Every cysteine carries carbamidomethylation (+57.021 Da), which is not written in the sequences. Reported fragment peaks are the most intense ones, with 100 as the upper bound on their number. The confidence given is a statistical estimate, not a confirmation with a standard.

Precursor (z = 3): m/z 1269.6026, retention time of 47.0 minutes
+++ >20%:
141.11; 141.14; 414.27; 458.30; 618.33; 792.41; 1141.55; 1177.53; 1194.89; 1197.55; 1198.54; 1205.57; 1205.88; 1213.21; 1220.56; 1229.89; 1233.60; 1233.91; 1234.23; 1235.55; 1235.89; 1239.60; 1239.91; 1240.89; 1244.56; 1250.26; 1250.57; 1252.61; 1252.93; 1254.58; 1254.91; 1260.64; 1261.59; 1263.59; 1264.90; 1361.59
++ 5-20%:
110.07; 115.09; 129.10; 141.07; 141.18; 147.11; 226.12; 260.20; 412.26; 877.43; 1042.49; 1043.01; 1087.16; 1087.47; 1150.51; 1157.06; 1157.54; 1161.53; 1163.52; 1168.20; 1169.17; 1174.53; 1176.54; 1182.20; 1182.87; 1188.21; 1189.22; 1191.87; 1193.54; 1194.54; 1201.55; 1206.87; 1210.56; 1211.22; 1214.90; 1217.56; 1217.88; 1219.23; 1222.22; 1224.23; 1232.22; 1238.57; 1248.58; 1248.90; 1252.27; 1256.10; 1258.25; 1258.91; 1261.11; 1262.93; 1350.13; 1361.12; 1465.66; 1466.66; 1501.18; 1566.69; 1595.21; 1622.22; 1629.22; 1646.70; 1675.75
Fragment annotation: none made
Hits: no reliable match

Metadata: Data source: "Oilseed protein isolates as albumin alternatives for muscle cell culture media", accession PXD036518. Conditions of this sample: organism: Brassica napus; material: rapeseed protein isolate; extract: alkaline extraction, acid precipitation, soluble at pH 7.2, ultrafiltration 3 kDa. Enzyme used for proteolysis: trypsin. How were the spectra acquired? On Orbitrap Exploris 480, using HCD.